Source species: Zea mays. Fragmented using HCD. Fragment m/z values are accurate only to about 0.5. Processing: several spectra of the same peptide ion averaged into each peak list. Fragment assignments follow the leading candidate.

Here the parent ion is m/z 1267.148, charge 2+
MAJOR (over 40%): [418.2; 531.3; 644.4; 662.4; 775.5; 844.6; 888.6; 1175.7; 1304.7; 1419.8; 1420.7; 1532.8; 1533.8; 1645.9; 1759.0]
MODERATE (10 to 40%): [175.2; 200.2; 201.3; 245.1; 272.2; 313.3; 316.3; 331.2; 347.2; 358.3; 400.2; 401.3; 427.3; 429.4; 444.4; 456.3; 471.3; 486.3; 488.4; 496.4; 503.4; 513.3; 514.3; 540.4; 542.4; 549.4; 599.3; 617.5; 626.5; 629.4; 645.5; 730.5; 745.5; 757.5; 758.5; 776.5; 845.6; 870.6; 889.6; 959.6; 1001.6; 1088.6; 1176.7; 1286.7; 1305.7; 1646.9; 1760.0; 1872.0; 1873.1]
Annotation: 175.2 y1; 488.4 y4; 617.5 y5; 745.5 y6; 844.6 y7; 959.6 y8; 1088.6 y9; 1175.7 y10; 1304.7 y11; 1419.8 y12; 1532.8 y13; 1645.9 y14; 1759.0 y15; 1872.0 y16; 347.2 b3; 418.2 b4; 531.3 b5; 662.4 b6; 775.5 b7; 888.6 b8; 1001.6 b9; 471.3 y4-NH3; 1286.7 y11-H2O; 400.2 b4-H2O; 513.3 b5-H2O; 644.4 b6-H2O; 757.5 b7-H2O; 870.6 b8-H2O; 503.4 a5; 645.5 b6-H2O 13C; 776.5 b7 13C; 845.6 y7 13C; 889.6 b8 13C; 1176.7 y10 13C; 1305.7 y11 13C; 1420.7 y12 13C; 1533.8 y13 13C; 1646.9 y14 13C; 1760.0 y15 13C; 1873.1 y16 13C
Possible identities: {"SMQAIMILIIDESEDVQESLLR": "99%"}
Molecular formula: C108H185N27O38S2
Monoisotopic mass: 2532.2815 Da
Bond coverage: 17 of 21
Stretches of unproven order: S1-Q3, S19-L21